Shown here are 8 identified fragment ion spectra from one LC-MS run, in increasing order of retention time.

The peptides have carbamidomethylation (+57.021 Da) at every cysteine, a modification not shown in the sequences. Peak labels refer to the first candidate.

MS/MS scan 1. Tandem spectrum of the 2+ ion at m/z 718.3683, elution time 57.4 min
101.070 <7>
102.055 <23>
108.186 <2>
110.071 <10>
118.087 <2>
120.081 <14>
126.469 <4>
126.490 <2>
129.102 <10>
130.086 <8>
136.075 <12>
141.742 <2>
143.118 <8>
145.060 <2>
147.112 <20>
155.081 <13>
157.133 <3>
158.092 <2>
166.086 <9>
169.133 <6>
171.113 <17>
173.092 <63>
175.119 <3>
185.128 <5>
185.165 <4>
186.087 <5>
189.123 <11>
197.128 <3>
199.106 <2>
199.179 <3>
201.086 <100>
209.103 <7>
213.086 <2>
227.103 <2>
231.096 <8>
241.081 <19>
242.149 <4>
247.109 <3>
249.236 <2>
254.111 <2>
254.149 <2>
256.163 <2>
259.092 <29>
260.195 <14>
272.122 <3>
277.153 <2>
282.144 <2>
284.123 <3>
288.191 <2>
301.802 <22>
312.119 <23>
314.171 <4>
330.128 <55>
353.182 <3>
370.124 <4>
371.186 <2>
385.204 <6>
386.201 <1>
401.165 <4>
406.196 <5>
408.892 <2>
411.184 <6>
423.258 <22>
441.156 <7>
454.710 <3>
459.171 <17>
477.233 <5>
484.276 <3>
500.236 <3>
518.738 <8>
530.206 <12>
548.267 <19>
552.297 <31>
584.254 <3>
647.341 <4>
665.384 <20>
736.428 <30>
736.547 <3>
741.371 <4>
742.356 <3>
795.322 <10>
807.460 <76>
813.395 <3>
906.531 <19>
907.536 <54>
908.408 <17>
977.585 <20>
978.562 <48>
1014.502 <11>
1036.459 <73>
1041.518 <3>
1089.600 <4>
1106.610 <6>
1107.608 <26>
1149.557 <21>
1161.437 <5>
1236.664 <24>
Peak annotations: b2 201.086, y7 807.460, a2 173.092, b3 330.128, y4 552.297, y6 736.428, int EE 259.092, b3-H2O 312.119, imm E 102.055, y3 423.258, y1 147.112, y5 665.384, int EE-H2O 241.081, y8 906.531, int AV 171.113, b4 459.171, y2 260.195, b5 530.206, imm Y 136.075, y1-H2O 129.102, int EE-CO 231.096, int AV-CO 143.118, y1-NH3 130.086, b4-H2O 441.156, int AAIE 385.204, y10 1106.610, int IEY 406.196, int AIEY 477.233, int AI 185.128, int AVA 242.149, int AIE 314.171, int AI-CO 157.133, int YI 277.153, int AAI 256.163
Proposed sequence: AEEEAVAAIEYIK, probability 99%
Intensity explained: 56%
Protein: Dihydrolipoyl dehydrogenase (SMACR_08297, A0A8S8ZJB7)

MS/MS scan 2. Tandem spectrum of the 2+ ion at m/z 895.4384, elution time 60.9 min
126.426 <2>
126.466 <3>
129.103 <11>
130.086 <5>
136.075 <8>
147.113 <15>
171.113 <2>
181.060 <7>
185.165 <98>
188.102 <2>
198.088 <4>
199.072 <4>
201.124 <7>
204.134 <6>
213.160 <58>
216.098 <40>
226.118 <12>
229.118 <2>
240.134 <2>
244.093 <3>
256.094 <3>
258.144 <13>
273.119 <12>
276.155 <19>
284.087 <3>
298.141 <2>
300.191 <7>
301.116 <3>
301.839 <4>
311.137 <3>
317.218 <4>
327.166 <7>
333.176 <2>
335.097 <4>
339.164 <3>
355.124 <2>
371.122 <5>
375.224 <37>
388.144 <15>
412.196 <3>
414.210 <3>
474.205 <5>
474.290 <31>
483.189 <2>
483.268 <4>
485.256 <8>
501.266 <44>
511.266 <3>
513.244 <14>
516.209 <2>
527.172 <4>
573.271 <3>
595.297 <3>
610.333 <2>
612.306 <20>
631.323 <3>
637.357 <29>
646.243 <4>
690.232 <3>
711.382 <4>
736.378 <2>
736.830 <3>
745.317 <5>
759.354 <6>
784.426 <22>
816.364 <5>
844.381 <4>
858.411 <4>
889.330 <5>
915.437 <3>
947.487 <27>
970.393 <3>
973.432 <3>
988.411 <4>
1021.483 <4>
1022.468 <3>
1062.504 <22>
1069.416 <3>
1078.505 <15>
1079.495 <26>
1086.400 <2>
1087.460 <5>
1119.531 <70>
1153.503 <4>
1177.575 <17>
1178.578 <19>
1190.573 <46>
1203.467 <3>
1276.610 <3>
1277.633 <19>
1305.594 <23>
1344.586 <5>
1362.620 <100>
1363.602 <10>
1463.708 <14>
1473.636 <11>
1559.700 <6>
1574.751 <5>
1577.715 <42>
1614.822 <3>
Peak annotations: y12 1362.620, a2 185.165, y9 1119.531, b2 213.160, y10 1190.573, y14 1577.715, int SQ 216.098, y3 375.224, y4 474.290, y5 637.357, y7 947.487, y11 1305.594, y6 784.426, y8 1062.504, y2 276.155, int SQGD 388.144, y1 147.113, y2-H2O 258.144, int SQG 273.119, y1-H2O 129.103, y13-NH3 1473.636, imm Y 136.075, int IS 201.124, b3 300.191, y14-H2O 1559.700, int YFY 474.205, y1-NH3 130.086, b11 1153.503, int SQ-H2O 198.088, int YF 311.137, int GDA 244.093, y13-H2O^2 736.830, int YFYV 573.271, int QGD 301.116, int SQ-CO 188.102, int VE 229.118, int GDYF 483.189
Proposed sequence: VISQGDAGDYFYVVEK, probability 99%
Intensity explained: 67%
Probably co-isolated: TPQWVVGYVEEPAEGK, 2+, precursor 894.94. Ions: y2 204.134, b3 327.166, y3 333.176, y5 501.266, b4 513.244, b6 711.382, y7 759.354, y9 1021.483, y10 1078.505, y11 1177.575

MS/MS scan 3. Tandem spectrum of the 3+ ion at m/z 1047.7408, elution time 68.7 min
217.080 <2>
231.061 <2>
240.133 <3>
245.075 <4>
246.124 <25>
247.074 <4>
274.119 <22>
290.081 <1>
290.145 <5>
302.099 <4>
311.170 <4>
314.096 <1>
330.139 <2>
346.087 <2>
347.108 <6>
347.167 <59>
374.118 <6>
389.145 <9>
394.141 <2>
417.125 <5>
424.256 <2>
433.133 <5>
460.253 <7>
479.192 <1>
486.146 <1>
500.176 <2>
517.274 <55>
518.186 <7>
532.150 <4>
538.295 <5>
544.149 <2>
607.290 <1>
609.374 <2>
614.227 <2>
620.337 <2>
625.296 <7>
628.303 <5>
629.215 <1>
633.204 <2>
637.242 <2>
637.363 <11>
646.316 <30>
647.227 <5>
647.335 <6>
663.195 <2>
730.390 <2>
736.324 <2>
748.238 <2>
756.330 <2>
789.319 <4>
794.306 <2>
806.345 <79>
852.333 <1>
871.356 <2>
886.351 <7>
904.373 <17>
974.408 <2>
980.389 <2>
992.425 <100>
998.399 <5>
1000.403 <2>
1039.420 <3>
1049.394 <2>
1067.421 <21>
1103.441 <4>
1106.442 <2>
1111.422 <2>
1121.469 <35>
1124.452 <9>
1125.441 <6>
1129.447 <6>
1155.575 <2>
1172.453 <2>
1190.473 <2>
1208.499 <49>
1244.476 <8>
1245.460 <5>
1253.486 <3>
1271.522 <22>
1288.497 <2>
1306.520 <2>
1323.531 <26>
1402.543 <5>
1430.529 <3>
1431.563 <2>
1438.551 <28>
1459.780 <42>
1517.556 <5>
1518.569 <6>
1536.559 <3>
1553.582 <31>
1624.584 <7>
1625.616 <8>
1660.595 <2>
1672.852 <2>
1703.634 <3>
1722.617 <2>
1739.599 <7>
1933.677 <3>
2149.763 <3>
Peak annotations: y8 992.425, y7 806.345, y3 347.167, y5 517.274, y10 1208.499, y9 1121.469, y13 1553.582, y6 646.316, y12 1438.551, y11 1323.531, a2 246.124, b2 274.119, b10 1271.522, b8 1067.421, b7 904.373, b3 389.145, b9 1124.452, y4 460.253, b7-H2O 886.351, b4 518.186, y25-H2O^2 1518.569, int DEE 374.118, b5 647.227, y2 290.145, b11 1402.543, int DADD 417.125, y6-H2O 628.303, int MD 247.074, y7-NH3 789.319, int DAD 302.099, y9-H2O 1103.441, int DE 245.075, b16 1933.677, b18 2149.763, y13-NH3 1536.559, b14 1703.634, y15-NH3 1722.617, int DDD 346.087, y8-H2O 974.408, y10-H2O 1190.473, int DD 231.061, b4-H2O 500.176, b9-H2O 1106.442, y3-NH3 330.139, int SE 217.080, int FMD 394.141, b14^2 852.333, b5-H2O 629.215, int CE 290.081
Proposed sequence: SWDEEKEYGFMDADDDSEWCEGIGDR, probability 99%
Intensity explained: 77%
Protein: Uncharacterized protein (SMACR_07750, A0A8S8ZPU3)
Probably co-isolated: NPVLNVPPSYASTPSQLLAK, 2+, precursor 1048.57. Ions: b3 311.170, b4 424.256, b5 538.295, b6 637.363, y14 1459.780

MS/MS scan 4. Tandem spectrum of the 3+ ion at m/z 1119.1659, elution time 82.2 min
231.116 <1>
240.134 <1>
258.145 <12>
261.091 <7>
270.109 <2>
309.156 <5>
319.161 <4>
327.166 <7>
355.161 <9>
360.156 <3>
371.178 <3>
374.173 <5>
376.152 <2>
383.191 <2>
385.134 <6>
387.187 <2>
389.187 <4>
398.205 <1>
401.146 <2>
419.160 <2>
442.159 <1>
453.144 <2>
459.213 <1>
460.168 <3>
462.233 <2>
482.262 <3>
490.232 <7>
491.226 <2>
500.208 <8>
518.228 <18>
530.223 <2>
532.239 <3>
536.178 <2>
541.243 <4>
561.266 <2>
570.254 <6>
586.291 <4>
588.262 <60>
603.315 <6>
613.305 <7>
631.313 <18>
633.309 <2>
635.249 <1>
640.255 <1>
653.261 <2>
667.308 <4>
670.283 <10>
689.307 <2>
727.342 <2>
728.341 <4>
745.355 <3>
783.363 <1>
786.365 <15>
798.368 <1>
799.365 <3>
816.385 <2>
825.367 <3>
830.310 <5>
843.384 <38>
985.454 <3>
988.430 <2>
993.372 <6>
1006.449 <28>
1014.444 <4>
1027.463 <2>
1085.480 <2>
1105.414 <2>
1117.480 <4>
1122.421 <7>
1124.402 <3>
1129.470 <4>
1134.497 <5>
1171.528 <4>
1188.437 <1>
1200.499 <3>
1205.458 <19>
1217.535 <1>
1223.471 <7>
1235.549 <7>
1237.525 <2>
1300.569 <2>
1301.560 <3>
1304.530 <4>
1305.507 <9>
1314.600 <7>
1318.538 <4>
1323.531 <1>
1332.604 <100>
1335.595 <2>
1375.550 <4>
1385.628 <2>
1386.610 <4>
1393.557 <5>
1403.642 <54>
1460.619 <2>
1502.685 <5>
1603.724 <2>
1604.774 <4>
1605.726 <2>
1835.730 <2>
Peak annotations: y13 1332.604, y6 588.262, y14 1403.642, y9 843.384, y10 1006.449, b6 631.313, b5 518.228, y8 786.365, b3 258.145, int PEQWE 670.283, int PEQ 355.161, y12 1235.549, b6-H2O 613.305, y13-H2O 1314.600, int PTQ 327.166, a5 490.232, int ME 261.091, y6-H2O 570.254, int PGDD 385.134, a6 603.315, y11 1134.497, int MEL 374.173, int PEQWEC 830.310, int PTQ-H2O 309.156, b4 389.187, y3 319.161, int PEQW 541.243, y11-NH3 1117.480, y14-NH3 1386.610, int VME 360.156, y9-H2O 825.367, b9 985.454, b4-H2O 371.178, y7 689.307, int ECY 453.144, y10-H2O 988.430, b12 1460.619, y14-H2O 1385.628, int PGD 270.109, b3-H2O 240.134, int APTQ 398.205, y12-H2O 1217.535, int PGDDG 442.159, int VM 231.116
Proposed sequence: SAVMELPEQWECYETVAPTQYGPTPGDDGK, probability 99%
Intensity explained: 73%
Protein: CENP-V/GFA domain-containing protein (SMACR_01049, A0A8S8ZWY5)

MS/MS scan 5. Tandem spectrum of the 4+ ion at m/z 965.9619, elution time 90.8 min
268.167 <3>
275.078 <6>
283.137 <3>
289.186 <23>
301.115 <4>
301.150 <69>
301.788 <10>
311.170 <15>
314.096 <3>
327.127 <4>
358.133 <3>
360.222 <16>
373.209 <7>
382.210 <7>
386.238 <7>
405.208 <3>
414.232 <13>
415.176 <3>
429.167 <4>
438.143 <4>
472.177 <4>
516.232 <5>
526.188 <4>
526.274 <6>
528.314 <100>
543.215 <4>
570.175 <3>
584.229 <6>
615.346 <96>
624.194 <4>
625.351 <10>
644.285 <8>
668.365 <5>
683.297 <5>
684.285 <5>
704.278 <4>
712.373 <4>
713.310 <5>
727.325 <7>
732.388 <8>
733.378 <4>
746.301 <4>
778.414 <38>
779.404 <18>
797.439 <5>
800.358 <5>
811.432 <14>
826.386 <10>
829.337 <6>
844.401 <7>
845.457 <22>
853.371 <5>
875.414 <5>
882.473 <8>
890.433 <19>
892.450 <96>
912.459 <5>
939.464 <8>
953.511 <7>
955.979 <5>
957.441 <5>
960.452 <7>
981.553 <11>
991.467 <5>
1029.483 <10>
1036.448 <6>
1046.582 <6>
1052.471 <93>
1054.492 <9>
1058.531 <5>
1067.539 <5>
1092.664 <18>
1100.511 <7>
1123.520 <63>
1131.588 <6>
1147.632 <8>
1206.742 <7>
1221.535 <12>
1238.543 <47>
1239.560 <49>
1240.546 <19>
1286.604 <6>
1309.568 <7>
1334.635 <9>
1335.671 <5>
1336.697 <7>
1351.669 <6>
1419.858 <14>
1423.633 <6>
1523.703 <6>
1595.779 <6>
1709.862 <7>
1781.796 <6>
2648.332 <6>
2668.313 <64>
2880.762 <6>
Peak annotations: y6 528.314, y9 892.450, y7 615.346, y10 1052.471, b3 301.150, y11 1123.520, y12 1238.543, y8 778.414, y3 289.186, y4 360.222, int PAAA 311.170, b4 414.232, y12-NH3 1221.535, b8-H2O 826.386, b10 1029.483, b6 644.285, a4 386.238, b11 1100.511, b7-H2O 727.325, b8 844.401, y13 1309.568, y14 1423.633, int CN 275.078, b13 1286.604, b22-H2O^2 1067.539, y9-NH3 875.414, b19^2 955.979, int DNA 301.115, int CNY 438.143, int AGND 358.133, b3-H2O 283.137
Proposed sequence: TQALDDTVNAAVSVGIHFAVAAGNDNADACNYSPAAAAK, probability 99%
Intensity explained: 59%
Protein: Uncharacterized protein (SMACR_01351, A0A8S8ZR45)

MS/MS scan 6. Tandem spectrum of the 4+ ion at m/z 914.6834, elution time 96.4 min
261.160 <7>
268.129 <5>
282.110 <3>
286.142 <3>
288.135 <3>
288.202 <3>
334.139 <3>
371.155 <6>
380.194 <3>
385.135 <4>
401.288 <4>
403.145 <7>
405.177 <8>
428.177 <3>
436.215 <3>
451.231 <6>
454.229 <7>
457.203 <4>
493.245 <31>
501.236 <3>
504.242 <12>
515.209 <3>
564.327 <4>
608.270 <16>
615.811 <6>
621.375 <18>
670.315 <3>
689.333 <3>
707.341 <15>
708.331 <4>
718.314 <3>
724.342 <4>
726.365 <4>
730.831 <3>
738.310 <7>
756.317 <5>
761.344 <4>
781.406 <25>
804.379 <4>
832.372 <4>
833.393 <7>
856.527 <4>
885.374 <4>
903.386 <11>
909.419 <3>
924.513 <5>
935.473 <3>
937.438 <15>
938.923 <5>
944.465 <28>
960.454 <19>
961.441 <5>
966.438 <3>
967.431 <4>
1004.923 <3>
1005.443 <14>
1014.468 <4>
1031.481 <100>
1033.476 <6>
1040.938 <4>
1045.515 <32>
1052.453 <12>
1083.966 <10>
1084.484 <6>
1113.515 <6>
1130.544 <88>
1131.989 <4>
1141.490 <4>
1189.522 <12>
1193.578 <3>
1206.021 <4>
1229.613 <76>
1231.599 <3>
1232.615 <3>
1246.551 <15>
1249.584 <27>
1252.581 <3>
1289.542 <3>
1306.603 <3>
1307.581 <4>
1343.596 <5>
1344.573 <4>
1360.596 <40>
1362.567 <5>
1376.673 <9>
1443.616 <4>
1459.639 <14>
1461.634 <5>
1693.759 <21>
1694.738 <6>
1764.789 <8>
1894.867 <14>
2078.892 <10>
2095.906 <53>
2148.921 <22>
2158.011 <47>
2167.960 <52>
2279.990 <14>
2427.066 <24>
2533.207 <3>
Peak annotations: b10 1031.481, b11 1130.544, b12 1229.613, y20 2095.906, y13 1360.596, y5 493.245, y23 2427.066, y21-H2O 2148.921, y16 1693.759, b9 960.454, y6 608.270, y7 707.341, y9 937.438, y12 1246.551, y14 1459.639, y22 2279.990, y11 1189.522, b5 504.242, y20-NH3 2078.892, y21^2 1083.966, b13 1376.673, y17 1764.789, b4 405.177, int ASDE 403.145, int FL 261.160, b11-NH3 1113.515, y18-NH3^2 938.923, y13-NH3 1343.596, int EQAQ 457.203, b8 832.372, b10-NH3 1014.468, b7 761.344, y22-NH3^2 1131.989, y19^2 1004.923, y4 436.215, y7-H2O 689.333, b3 334.139
Proposed sequence: FGEAVEQAQAVVFLASDEASFVNGHDMVVDGGMTK, probability 99%
Intensity explained: 58%
Protein: Uncharacterized protein (SMACR_05988, A0A8S8ZXA1)

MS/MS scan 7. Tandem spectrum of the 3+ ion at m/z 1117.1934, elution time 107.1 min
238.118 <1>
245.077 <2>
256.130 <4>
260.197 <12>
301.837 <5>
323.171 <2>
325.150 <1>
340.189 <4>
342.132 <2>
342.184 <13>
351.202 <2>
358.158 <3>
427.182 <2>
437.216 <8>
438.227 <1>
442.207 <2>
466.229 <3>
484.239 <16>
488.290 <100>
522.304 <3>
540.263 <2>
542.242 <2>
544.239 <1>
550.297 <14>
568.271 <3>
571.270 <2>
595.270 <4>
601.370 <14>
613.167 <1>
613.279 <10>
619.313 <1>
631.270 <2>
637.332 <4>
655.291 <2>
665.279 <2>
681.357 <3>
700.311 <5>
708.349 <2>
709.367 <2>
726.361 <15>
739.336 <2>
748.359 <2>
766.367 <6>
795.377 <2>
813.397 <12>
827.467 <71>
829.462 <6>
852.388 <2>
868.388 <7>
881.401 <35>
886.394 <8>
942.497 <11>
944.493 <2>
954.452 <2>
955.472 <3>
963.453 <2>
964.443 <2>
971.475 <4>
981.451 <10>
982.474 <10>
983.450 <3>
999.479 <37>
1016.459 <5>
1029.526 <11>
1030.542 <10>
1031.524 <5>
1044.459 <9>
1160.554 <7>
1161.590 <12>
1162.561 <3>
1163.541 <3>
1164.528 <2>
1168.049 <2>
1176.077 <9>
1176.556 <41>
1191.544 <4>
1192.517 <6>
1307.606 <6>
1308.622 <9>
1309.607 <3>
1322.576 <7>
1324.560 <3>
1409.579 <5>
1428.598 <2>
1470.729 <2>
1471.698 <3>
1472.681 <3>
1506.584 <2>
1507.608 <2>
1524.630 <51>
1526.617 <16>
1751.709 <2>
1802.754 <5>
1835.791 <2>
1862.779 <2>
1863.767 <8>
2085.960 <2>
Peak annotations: y4 488.290, y7 827.467, b9 999.479, int PASLD 484.239, int PPGANI 550.297, y5 601.370, int LPM 342.184, y2 260.197, y8 942.497, y9 1029.526, int PASLDE 613.279, int PPGAN 437.216, b8 886.394, y10 1160.554, b8-H2O 868.388, int EIP 340.189, int SPA 256.130, int LDE 358.158, b7-H2O 739.336, int PPGA 323.171, b4 442.207, int SPA-H2O 238.118
Proposed sequence: WSPASLDEIPPGANISEDYFMSDPELPMLK, probability 90%
Intensity explained: 46%
Protein: 3-hydroxyisobutyryl-CoA hydrolase (SMACR_02624, A0A8S9A3M2)

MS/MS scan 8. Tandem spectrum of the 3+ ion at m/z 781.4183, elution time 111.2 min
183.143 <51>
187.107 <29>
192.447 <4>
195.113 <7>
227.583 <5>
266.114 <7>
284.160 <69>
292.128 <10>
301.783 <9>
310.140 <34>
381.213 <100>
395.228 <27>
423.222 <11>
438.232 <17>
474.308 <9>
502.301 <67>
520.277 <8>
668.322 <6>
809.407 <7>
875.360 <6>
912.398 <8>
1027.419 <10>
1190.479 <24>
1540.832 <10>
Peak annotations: y4 381.213, y3 284.160, int PIPPP 502.301, b3 310.140, y2 187.107, a4 395.228, y5 438.232, b4 423.222, b3-H2O 292.128, b5 520.277, int PP 195.113
Proposed sequence: (-17.03)-QTPIPPPPIPPQATTAAAATGPPPA, probability 90%
Intensity explained: 71%
Protein: Transcription factor BYE1 (SMACR_06968, A0A8S8ZGK4)

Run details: The sample under study is from Sordaria macrospora. Sample details: strain: R19027 (wild type); genotype: wild type; genome: PRJNA391581; material: mycelium; time: 7 days; medium: BMM liquid medium; method: trypsin digestion, pH 8. Proteolysis: trypsin.